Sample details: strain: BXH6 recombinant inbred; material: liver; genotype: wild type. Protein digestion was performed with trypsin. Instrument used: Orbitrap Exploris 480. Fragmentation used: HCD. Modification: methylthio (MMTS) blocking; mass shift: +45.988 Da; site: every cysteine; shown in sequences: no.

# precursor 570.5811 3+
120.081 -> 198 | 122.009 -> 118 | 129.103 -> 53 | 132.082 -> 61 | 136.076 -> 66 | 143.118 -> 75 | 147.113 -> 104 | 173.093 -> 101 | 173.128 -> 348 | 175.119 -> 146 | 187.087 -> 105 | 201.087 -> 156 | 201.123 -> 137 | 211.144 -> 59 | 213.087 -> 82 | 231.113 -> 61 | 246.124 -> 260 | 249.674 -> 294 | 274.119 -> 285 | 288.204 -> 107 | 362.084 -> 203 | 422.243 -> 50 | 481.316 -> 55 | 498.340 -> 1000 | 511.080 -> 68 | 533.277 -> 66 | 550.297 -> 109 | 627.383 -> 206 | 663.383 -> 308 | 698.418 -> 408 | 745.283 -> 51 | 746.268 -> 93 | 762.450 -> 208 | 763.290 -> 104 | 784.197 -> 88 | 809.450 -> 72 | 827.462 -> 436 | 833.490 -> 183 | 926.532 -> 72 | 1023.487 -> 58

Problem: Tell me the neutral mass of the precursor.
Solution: The calculation (m/z − 1.00728) × 3 returns 1708.721 Da.

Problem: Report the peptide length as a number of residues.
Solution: 14 residues.

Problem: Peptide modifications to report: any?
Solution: No.

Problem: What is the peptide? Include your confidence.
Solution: SWCPDCVEAEPIIR [almost certain, 99%]

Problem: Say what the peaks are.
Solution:
mz,ion
173.09,internal EA-28
175.12,y1
201.09,internal EA
211.14,internal PI
213.09,internal PD
246.12,a2
249.67,y4^2
274.12,b2
288.20,y2
362.08,internal CPD
481.32,y4-17
498.34,y4
511.08,internal CPDC
627.38,y5
698.42,y6
784.20,b6
809.45,y7-18
827.46,y7
926.53,y8
Probably mixed in: EFNEDGALAVLQQFK, 3+, precursor 570.29. Ions: y1 147.11, y3 422.24, y4 550.30, y5 663.38, y6 762.45, b7 763.29, y7 833.49